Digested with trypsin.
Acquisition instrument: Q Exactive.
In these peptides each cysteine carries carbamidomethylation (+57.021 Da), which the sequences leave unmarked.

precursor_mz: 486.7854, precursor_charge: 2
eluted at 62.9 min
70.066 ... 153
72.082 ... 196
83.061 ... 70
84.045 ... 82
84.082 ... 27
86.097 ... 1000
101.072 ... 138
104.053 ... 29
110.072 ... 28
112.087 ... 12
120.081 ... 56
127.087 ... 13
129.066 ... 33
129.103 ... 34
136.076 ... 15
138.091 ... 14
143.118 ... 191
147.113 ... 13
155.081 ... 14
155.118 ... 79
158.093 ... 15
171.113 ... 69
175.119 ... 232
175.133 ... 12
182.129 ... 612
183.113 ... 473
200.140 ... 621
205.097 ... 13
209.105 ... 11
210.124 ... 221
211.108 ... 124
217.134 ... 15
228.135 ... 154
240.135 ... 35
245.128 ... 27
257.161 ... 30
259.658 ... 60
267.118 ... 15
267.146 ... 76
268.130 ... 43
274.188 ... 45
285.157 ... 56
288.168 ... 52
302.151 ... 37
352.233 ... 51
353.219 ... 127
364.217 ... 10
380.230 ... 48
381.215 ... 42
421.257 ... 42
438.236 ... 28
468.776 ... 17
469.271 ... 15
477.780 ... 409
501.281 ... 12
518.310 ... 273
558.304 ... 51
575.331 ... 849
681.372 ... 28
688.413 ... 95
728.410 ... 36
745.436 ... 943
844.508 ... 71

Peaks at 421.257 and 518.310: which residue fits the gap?
The spacing of 97.053 matches proline (P), whose residue mass is 97.053.

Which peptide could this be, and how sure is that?
QVGLGPFVR
Assignment confidence: very high

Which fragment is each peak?
| m/z | ion |
|---|---|
| 70.066 | immonium P |
| 72.082 | immonium V |
| 84.045 | immonium Q-NH3 |
| 86.097 | immonium L/I |
| 101.072 | a1 |
| 112.087 | immonium R-NH3 |
| 120.081 | immonium F |
| 127.087 | internal GP-CO |
| 143.118 | internal GL-CO |
| 155.081 | internal GP |
| 158.093 | y1-NH3 |
| 171.113 | internal GL |
| 175.119 | y1 |
| 200.140 | a2 |
| 210.124 | b2-H2O |
| 211.108 | b2-NH3 |
| 217.134 | internal PF-CO |
| 228.135 | b2 |
| 245.128 | internal PF |
| 257.161 | a3 |
| 259.658 | y4 2+ |
| 267.146 | b3-H2O |
| 268.130 | b3-NH3 |
| 274.188 | y2 |
| 285.157 | b3 |
| 288.168 | y5 2+ |
| 302.151 | internal GPF |
| 380.230 | b4-H2O |
| 381.215 | b4-NH3 |
| 421.257 | y3 |
| 438.236 | b5-NH3 |
| 477.780 | precursor-H2O 2+ |
| 501.281 | y4-NH3 |
| 518.310 | y4 |
| 558.304 | y5-NH3 |
| 575.331 | y5 |
| 681.372 | b7-H2O |
| 688.413 | y6 |
| 728.410 | y7-NH3 |
| 745.436 | y7 |
| 844.508 | y8 |

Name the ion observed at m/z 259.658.
That's y4 2+ at m/z 259.658, in other words the last 4 residues (PFVR), charge 2+.